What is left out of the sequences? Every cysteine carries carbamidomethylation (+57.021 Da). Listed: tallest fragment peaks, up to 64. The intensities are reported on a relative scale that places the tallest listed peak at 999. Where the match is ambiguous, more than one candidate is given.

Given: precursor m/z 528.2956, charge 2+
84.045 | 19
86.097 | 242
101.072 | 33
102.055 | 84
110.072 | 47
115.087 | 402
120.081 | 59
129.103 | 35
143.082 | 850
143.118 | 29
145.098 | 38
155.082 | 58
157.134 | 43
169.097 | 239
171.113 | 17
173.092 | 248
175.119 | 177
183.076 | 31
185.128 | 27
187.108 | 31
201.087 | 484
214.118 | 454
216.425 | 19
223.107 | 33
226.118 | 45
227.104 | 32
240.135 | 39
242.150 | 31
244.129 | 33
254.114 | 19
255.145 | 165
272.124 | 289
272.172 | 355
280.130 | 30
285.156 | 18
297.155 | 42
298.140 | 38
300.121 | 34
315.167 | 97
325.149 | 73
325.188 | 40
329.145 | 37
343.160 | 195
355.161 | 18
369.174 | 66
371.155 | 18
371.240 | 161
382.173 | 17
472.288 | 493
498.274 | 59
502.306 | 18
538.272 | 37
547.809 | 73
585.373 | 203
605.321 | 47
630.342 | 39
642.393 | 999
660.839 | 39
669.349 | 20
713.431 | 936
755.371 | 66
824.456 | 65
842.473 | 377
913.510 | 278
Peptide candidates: {"AAAEAGLTVPR": "almost certain, 99%"}
Precursor error: -0.4 ppm
Matched intensity: 84%
Bond coverage: 9 of 10
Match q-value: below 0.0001
Protein: ATP-grasp domain-containing protein (FRAAL4655, Q0RGT9)
Taxon: Frankia alni
Order not fixed by the main ion series: none
What each peak is:
* 84.045 = immonium E-H2O
* 86.097 = immonium L/I
* 102.055 = immonium E
* 115.087 = a2
* 143.082 = b2
* 143.118 = internal GL-CO
* 171.113 = internal GL
* 173.092 = internal AE-CO
* 175.119 = y1
* 183.076 = internal AE-H2O
* 201.087 = internal AE
* 214.118 = b3
* 242.150 = internal AGL
* 254.114 = internal AAE-H2O
* 255.145 = y2-NH3
* 272.124 = internal AAE
* 272.172 = y2
* 315.167 = a4
* 325.149 = b4-H2O
* 329.145 = internal AEAG
* 343.160 = b4
* 371.240 = y3
* 472.288 = y4
* 585.373 = y5
* 642.393 = y6
* 713.431 = y7
* 824.456 = y8-H2O
* 842.473 = y8
* 913.510 = y9

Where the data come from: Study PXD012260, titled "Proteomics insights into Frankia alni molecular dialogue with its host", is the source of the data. Origin (species): Frankia alni ACN14a. Sample conditions: strain: ACN14a. Enzymatic digestion was performed using trypsin. Instrument for these spectra: Q Exactive.